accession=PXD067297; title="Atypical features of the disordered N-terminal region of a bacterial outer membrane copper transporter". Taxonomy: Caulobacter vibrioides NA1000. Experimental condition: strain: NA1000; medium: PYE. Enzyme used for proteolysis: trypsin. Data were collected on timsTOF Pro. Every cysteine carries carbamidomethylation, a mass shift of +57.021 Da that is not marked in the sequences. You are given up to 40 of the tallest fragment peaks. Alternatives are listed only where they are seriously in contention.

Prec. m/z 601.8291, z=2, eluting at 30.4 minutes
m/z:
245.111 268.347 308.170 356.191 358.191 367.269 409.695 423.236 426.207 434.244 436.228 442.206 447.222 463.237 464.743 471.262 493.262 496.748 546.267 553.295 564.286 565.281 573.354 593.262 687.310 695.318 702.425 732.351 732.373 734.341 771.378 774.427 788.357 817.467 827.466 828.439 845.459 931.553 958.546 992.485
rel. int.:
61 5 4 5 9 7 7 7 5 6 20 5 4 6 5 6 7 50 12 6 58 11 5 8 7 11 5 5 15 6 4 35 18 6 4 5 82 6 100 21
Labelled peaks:
245.111,y2
358.191,y3
308.170,b3
436.228,b4
564.286,b5
774.427,b7
845.459,b8
423.236,b8^2
958.546,b9
828.439,b8-NH3
471.262,b9-NH3^2
817.467,a8
356.191,internal-VQQ
First choice: AHVQQPLAIPE [99%]
Elemental formula: C54H87N15O16; Monoisotopic mass: 1201.6455 Da; Mass error: -1.6 ppm; Matched intensity: 62%; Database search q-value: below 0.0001; Protein: Magnesium and cobalt efflux protein corC-like protein (CCNA_00369, A0A0H3C5Q3); Position in protein: 283-293; Precursor neutral mass: 1201.644 Da; Order taken from the database: A1-V3, P6-L7, P10-E11